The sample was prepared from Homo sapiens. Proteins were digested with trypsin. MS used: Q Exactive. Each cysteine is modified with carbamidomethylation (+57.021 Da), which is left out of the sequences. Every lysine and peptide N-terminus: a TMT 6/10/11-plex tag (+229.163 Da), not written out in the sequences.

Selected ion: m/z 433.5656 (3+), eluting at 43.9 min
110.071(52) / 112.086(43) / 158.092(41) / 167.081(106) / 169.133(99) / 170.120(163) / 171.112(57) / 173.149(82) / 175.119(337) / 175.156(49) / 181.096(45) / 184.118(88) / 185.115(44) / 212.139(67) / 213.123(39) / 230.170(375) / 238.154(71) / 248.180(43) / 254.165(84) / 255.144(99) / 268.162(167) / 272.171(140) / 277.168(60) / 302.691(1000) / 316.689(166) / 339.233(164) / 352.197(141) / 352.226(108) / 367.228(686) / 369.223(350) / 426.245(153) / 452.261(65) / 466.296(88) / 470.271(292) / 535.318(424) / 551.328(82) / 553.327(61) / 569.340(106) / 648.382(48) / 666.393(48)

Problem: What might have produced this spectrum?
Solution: HVS(+79.97)PVTPPR [0.99]

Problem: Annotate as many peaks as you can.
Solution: y1 175.119; y2 272.171; y3 369.223; y3++ 185.115; y4 470.271; y5 569.340; y6 666.393; b1 367.228; b1++ 184.118; b2 466.296; y1-NH3 158.092; y2-NH3 255.144; y3-NH3 352.197; y4-H2O 452.261; y5-H2O 551.328; y6-H2O 648.382; b3-H3PO4 535.318; b3-H3PO4++ 268.162; b4-H3PO4++ 316.689; a1 339.233; H immonium 110.071; R-NH3 immonium 112.086; intact tag 230.170

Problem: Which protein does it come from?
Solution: Disintegrin and metalloproteinase domain-containing protein 9 (ADAM9, Q13443), residues 756 to 764.

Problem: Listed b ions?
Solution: b1 and b2.

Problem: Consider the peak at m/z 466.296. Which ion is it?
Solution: At m/z 466.296 the ion is b2, which denotes the first 2 residues (HV), charge 1+.